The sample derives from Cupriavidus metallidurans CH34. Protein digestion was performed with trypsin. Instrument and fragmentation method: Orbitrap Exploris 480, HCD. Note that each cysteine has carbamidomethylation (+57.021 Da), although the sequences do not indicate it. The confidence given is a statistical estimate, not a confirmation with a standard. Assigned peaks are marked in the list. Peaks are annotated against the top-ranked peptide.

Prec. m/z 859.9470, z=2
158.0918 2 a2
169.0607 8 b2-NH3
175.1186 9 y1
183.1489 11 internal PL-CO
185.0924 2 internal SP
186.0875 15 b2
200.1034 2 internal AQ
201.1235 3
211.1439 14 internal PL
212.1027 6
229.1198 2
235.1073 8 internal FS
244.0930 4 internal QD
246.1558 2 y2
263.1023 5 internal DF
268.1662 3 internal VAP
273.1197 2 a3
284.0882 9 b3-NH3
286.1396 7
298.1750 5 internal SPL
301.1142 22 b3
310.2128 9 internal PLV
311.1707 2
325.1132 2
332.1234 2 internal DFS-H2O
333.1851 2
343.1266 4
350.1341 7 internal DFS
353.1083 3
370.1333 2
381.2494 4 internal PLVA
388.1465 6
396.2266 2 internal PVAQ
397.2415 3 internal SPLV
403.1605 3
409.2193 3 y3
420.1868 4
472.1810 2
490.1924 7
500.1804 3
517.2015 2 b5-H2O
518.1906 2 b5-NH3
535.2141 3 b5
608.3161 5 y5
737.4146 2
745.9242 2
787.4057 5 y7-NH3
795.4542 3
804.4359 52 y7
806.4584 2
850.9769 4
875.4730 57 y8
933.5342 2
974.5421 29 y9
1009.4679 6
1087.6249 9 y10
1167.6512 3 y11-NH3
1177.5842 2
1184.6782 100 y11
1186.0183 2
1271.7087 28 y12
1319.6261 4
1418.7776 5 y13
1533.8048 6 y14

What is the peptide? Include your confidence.
GQDFSPLVAPVAQYAR
Probability correct: 99%

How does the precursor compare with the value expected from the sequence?
Against the calculated m/z of 859.9467, the error is +0.4 ppm.

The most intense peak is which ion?
At m/z 1184.6782: y11, corresponding to the last 11 residues (PLVAPVAQYAR), charge 1+.

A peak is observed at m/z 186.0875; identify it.
The ion b2 gives the peak at m/z 186.0875; it corresponds to the first 2 residues (GQ), charge 1+.

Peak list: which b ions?
b2, b3 and b5.